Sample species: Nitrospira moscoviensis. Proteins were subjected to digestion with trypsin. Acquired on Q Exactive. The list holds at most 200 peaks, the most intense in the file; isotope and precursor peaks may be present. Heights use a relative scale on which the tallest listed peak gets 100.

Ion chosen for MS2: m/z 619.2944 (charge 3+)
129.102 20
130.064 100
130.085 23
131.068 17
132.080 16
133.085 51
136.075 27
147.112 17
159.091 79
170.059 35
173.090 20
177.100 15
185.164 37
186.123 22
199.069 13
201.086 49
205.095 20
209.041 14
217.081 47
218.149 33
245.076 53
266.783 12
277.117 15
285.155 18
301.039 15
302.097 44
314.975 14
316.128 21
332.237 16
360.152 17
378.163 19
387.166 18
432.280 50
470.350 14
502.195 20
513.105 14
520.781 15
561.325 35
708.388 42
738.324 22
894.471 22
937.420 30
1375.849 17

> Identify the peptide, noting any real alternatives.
{"DEGFAELAEWFETLAK": 0.99}

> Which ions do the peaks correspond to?
m/z 147.112: y1
m/z 218.149: y2
m/z 432.280: y4
m/z 561.325: y5
m/z 708.388: y6
m/z 894.471: y7
m/z 245.076: b2
m/z 302.097: b3
m/z 129.102: y1-H2O
m/z 130.085: y1-NH3
m/z 502.195: b5-H2O
m/z 217.081: a2
m/z 360.152: FET-H2O internal
m/z 378.163: FET internal
m/z 387.166: AEW internal
m/z 159.091: imm W

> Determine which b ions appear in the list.
b2 and b3.

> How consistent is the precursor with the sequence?
Since the calculated m/z is 619.2965, the error works out to -3.4 ppm.

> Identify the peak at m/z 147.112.
Identity of m/z 147.112: y1 - the last residue (K), charge 1+.